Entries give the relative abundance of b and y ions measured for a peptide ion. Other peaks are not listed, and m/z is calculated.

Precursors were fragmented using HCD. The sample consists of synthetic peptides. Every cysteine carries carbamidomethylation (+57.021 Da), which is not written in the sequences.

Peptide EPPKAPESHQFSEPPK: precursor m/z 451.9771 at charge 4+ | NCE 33
(147.113,0.382) y1; (171.113,0.089) y3++; (227.103,0.417) b2; (244.166,0.407) y2; (262.147,0.068) b5++;
(341.218,1.000) y3; (428.207,0.173) y11+++; (485.243,0.071) y8++; (487.241,0.067) b9++; (521.248,0.057) b14+++;
(526.935,0.213) y14+++; (528.759,0.104) y9++; (551.270,0.065) b10++; (557.293,0.137) y5; (593.280,0.124) y10++;
(641.807,0.333) y11++; (677.325,0.186) y12++; (704.361,0.253) y6; (732.841,0.071) b13++; (741.373,0.083) y13++

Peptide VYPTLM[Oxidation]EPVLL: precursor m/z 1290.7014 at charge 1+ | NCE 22
(245.186,0.004) y2; (263.139,0.005) b2; (344.254,0.003) y3; (441.307,0.098) y4; (461.239,0.006) b4;
(570.350,0.075) y5; (574.324,0.038) b5; (717.385,0.172) y6; (721.359,0.176) b6; (830.469,0.058) y7;
(850.401,0.968) b7; (931.517,0.009) y8; (947.454,0.045) b8; (1028.570,1.000) y9; (1046.523,0.365) b9;
(1159.607,0.783) b10; (1191.633,0.030) y10

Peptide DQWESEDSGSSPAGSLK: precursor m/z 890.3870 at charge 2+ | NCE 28
(147.113,0.094) y1; (244.093,0.894) b2; (260.197,0.088) y2; (347.229,0.093) y3; (404.250,0.145) y4;
(430.172,0.387) b3; (559.215,0.238) b4; (572.340,0.546) y6; (646.247,0.081) b5; (659.372,0.236) y7;
(746.404,0.158) y8; (768.844,0.358) y15++; (775.289,0.048) b6; (803.426,0.367) y9; (977.348,0.046) b8;
(1005.485,0.538) y11; (1134.527,0.301) y12; (1221.559,1.000) y13; (1350.602,0.441) y14; (1536.681,0.207) y15

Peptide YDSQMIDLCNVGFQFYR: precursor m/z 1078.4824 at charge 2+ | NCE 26
(175.119,0.115) y1; (279.098,0.074) b2; (338.182,0.118) y2; (366.130,0.033) b3; (485.251,0.190) y3;
(494.188,0.136) b4; (613.309,0.214) y4; (625.229,0.263) b5; (738.313,0.209) b6; (760.378,0.126) y5;
(817.399,0.807) y6; (853.340,0.143) b7; (895.921,0.019) y14++; (916.468,0.170) y7; (939.437,0.047) y15++;
(966.424,0.092) b8; (1030.510,0.309) y8; (1126.454,0.041) b9; (1190.541,0.562) y9; (1240.497,0.038) b10;
(1303.625,0.323) y10; (1339.566,0.148) b11; (1418.652,1.000) y11; (1531.736,0.434) y12; (1543.656,0.018) b13;
(1662.777,0.210) y13

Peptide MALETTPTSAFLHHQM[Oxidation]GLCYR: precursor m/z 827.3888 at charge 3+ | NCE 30
(175.119,0.076) y1; (203.085,0.565) b2; (316.169,0.353) b3; (445.212,0.053) b4; (546.259,0.057) b5;
(609.269,0.081) y9++; (647.307,0.052) b6; (818.380,0.179) y13++; (917.430,1.000) y15++; (943.412,0.075) y7;
(967.954,0.223) y16++; (1018.477,0.455) y17++; (1080.471,0.195) y8; (1082.999,0.213) y18++; (1139.541,0.069) y19++;
(1153.524,0.214) b20++; (1217.530,0.073) y9

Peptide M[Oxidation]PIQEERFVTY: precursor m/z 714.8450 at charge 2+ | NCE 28
(182.081,0.342) y1; (245.095,0.338) b2; (283.129,1.000) y2; (358.180,0.591) b3; (382.197,0.028) y3;
(450.716,0.096) b7++; (486.238,0.104) b4; (524.250,0.401) b8++; (529.266,0.018) y4; (536.259,0.021) y8++;
(573.784,0.442) b9++; (592.801,0.142) y9++; (624.308,0.420) b10++; (641.327,0.227) y10++; (685.367,0.132) y5;
(744.323,0.032) b6; (814.409,0.248) y6; (900.424,0.047) b7; (943.452,0.375) y7; (1047.493,0.064) b8;
(1071.510,0.766) y8; (1146.561,0.215) b9; (1184.595,0.296) y9; (1247.609,0.028) b10; (1281.647,0.157) y10

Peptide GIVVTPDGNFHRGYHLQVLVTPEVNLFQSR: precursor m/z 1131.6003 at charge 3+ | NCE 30
(171.113,0.292) b2; (175.119,0.219) y1; (270.181,1.000) b3; (369.250,0.177) b4; (470.297,0.125) b5;
(537.278,0.076) y4; (545.288,0.080) y9++; (825.910,0.100) b15++; (863.473,0.160) y7; (882.452,0.131) b16++;
(946.482,0.386) b17++; (992.516,0.099) y8; (996.016,0.175) b18++; (1052.558,0.184) b19++; (1089.569,0.750) y9;
(1128.616,0.127) y19++; (1190.616,0.577) y10; (1197.146,0.124) y20++; (1270.680,0.075) y21++; (1289.685,0.407) y11;
(1350.691,0.097) b13; (1356.212,0.390) y23++; (1402.769,0.317) y12; (1413.725,0.092) y24++; (1462.252,0.781) y25++;
(1512.776,0.311) y26++; (1513.755,0.272) b14; (1562.310,0.184) y27++

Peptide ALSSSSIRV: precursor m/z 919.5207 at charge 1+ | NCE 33
(185.128,0.215) b2; (272.160,0.217) b3; (274.187,0.142) y2; (359.193,0.128) b4; (387.271,0.226) y3;
(446.225,0.153) b5; (474.303,0.125) y4; (533.257,0.219) b6; (561.336,0.089) y5; (646.341,0.090) b7;
(648.367,0.136) y6; (735.400,0.099) y7; (802.442,1.000) b8

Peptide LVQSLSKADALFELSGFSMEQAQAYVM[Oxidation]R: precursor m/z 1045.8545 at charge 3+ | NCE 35
(175.119,1.000) y1; (213.160,0.438) b2; (322.154,0.421) y2; (328.165,0.082) y5++; (341.218,0.389) b3;
(421.223,0.538) y3; (428.250,0.333) b4; (507.285,0.158) b10++; (541.334,0.188) b5; (563.827,0.078) b11++;
(584.286,0.438) y4; (628.366,0.193) b6; (655.323,0.465) y5; (783.382,0.271) y6; (827.499,0.128) b8;
(854.419,0.278) y7; (942.525,0.227) b9; (982.477,0.185) y8; (1013.563,0.416) b10; (1111.520,0.181) y9;
(1126.647,0.293) b11; (1242.561,0.104) y10; (1329.593,0.102) y11; (1402.758,0.093) b13

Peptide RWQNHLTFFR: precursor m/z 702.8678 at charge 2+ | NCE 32
(175.119,1.000) y1; (361.678,0.167) b5++; (418.220,0.172) b6++; (468.744,0.508) b7++; (469.256,0.286) y3;
(542.278,0.235) b8++; (570.303,0.235) y4; (585.289,0.236) b4; (624.817,0.318) y9++; (683.388,0.170) y5;
(722.348,0.164) b5; (820.446,0.278) y6; (934.489,0.191) y7; (936.480,0.204) b7; (1230.617,0.353) b9;
(1248.627,0.646) y9

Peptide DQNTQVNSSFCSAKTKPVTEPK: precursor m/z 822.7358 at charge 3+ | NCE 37
(147.113,0.161) y1; (244.093,0.656) b2; (244.166,1.000) y2; (358.136,0.128) b3; (373.208,0.044) y3;
(459.183,0.157) b4; (474.256,0.125) y4; (670.377,0.547) y6; (673.361,0.054) y12++; (746.895,0.052) y13++;
(790.411,0.065) y14++; (798.472,0.107) y7; (890.949,0.114) y16++; (899.520,0.175) y8; (940.483,0.067) y17++;
(1027.615,0.064) y9; (1098.652,0.069) y10; (1185.684,0.113) y11; (1345.714,0.114) y12; (1492.783,0.044) y13